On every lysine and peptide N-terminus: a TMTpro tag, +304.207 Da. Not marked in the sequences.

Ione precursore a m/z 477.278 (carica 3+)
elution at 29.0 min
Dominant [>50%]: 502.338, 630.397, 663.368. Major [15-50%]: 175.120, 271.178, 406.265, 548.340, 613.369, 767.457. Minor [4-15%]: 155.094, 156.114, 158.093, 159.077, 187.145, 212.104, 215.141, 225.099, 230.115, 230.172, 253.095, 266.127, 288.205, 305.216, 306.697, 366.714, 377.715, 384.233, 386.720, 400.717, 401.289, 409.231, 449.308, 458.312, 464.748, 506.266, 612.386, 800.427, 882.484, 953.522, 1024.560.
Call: TAADHQTILR
How sure: secure
Elemental formula: C55[13C]7H105N17[15N]2O19 | Share of listed intensity explained: 90% | Organism: Mus musculus | Measured neutral mass: 1428.812 Da
Peaks accounted for:
- b4, 663.368
- y4, 502.338
- y5, 630.397
- y1, 175.120
- y6, 767.457
- y5-NH3, 613.369
- y2-NH3, 271.178
- b3, 548.340
- b1, 406.265
- y9, 1024.560
- b5²⁺, 400.717
- y5-H2O, 612.386
- y6²⁺, 384.233
- y7, 882.484
- y1-NH3, 158.093
- y2, 288.205
- y8, 953.522
- y3, 401.289
- b6²⁺, 464.748
- b7-H2O²⁺, 506.266
- internal TI-CO, 187.145
- whole tag, 305.216
- y5-H2O²⁺, 306.697
- internal QT, 230.115
- b5, 800.427
- internal DH, 253.095
- internal DH-CO, 225.099
- internal QT-H2O, 212.104
- internal HQ, 266.127
- internal TI, 215.141
- a2, 449.308

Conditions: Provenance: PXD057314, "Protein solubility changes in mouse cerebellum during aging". The sample comes from Mus musculus. Sample conditions: run type: fraction series; material: cerebellum; fraction: 54. The proteins underwent trypsin digestion. The instrument was Orbitrap Exploris 480, and the fragmentation method was HCD.